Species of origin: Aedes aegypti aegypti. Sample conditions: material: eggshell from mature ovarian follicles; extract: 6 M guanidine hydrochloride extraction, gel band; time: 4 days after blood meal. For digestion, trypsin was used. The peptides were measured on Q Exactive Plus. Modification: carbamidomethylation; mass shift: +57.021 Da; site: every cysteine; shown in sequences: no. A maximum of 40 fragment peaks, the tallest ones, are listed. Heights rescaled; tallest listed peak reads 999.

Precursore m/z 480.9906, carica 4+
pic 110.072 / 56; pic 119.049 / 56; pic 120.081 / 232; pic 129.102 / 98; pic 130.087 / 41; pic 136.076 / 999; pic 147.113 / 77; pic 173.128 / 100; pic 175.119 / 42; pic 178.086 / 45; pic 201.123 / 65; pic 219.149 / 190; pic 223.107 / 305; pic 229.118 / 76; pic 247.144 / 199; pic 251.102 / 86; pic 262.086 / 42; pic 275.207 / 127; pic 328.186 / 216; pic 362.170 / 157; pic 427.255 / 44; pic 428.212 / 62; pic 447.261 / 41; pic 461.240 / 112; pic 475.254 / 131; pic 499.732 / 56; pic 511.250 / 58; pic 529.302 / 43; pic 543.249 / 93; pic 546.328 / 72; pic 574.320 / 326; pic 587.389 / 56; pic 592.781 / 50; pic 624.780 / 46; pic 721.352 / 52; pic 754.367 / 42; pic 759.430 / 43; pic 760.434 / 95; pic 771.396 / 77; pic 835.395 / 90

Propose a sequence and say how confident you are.
VFVDLVYSYNM[Oxidation]PSDKK (confidence 0.99)

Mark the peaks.
147.113,y1
275.207,y2
721.352,y6
835.395,y7
499.732,y8++
543.249,y9++
624.780,y10++
247.144,b2
461.240,b4
574.320,b5
129.102,y1-H2O
130.087,y1-NH3
771.396,y7-CH4SO
511.250,y9-CH4SO++
592.781,y10-CH4SO++
219.149,a2
546.328,a5
201.123,int. DL-CO
223.107,int. YS-CO
229.118,int. DL
251.102,int. YS
262.086,int. NM[Oxidation]
328.186,int. VDL
362.170,int. FVD
427.255,int. VDLV
428.212,int. PSDK
475.254,int. FVDL
120.081,immonium F
136.076,immonium Y

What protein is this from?
Vitellogenin-A1 (VGA1, Q16927), residues 413 to 428; the same sequence is also encoded elsewhere (other genes: 6).